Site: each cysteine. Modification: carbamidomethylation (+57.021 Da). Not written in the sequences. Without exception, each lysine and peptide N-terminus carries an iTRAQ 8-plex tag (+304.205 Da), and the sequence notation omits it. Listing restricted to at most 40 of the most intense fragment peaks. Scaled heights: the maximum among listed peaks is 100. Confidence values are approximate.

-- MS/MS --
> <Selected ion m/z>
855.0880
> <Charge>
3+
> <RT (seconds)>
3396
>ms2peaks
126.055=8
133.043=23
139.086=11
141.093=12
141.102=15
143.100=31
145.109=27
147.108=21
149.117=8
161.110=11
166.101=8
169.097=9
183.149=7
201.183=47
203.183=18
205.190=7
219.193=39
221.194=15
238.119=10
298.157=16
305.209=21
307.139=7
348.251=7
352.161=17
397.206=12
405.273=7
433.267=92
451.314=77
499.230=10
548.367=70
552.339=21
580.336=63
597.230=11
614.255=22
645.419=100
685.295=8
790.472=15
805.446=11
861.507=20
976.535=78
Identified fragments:
ion	m/z
y1 +K	451.31
y2 +P	548.37
y3 +P	645.42
y4 +C	805.45
b1 +Q	433.27
b2 +F	580.34
b4 +PL	790.47
b5 +A	861.51
b6 +D	976.54
a1	405.27
a2	552.34
int PA-CO	141.10
int PA	169.10
int PLAD	397.21
immonium C(cam)	133.04
cleaved tag	305.21
First choice: QFPLADPAS[+79.9663]NFDACPPK
P(correct): 99%
Modifications: phosphorylation on S9 | Mass error: -0.7 ppm | Intensity explained: 62% | Backbone bonds with an ion: 9 of 16 | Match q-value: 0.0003 | Observed mass: 2562.242 Da

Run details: The sample was obtained from Drosophila melanogaster. Experimental condition: material: male reproductive system (testis, accessory gland, ejaculatory duct, ejaculatory bulb); extract: TiO2 phosphopeptide enrichment; mixed conditions: Wolbachia wMel-infected and uninfected males, 3 replicates each. Digestion enzyme: trypsin. Instrument and fragmentation method: Q Exactive HF, HCD.